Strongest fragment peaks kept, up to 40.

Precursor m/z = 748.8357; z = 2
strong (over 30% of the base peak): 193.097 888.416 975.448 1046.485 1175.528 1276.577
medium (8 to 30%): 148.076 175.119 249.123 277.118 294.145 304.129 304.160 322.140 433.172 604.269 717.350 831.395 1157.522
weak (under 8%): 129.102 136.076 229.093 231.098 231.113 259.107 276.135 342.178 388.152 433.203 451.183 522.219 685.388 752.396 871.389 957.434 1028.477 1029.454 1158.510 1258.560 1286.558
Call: (cam)-YTEASGNLGNEER - moderate
Fragment ions:
ion	m/z
y(1) +R	175.119
y(2) +E	304.160
y(3) +E	433.203
y(5) +GN	604.269
y(6) +L	717.350
y(7) +N	831.395
y(8) +G	888.416
y(9) +S	975.448
y(10) +A	1046.485
y(11) +E	1175.528
y(12) +T	1276.577
b(2) +(cam)-YT	322.140
b(3) +E	451.183
b(4) +A	522.219
y(8)-NH3	871.389
y(9)-H2O	957.434
y(10)-H2O	1028.477
y(10)-NH3	1029.454
y(11)-H2O	1157.522
y(11)-NH3	1158.510
y(12)-H2O	1258.560
b(2)-H2O	304.129
b(3)-H2O	433.172
a(1)	193.097
a(2)	294.145
int. TE	231.098
int. GNLG	342.178
imm Y	136.076

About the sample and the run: Sample species: Schistosoma mansoni. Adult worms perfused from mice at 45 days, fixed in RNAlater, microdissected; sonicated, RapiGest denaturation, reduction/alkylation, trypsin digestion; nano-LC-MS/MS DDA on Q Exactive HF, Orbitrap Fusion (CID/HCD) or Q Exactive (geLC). Experimental condition: material: esophageal fragment; time: adult, 45 days after mouse infection. enzyme=trypsin.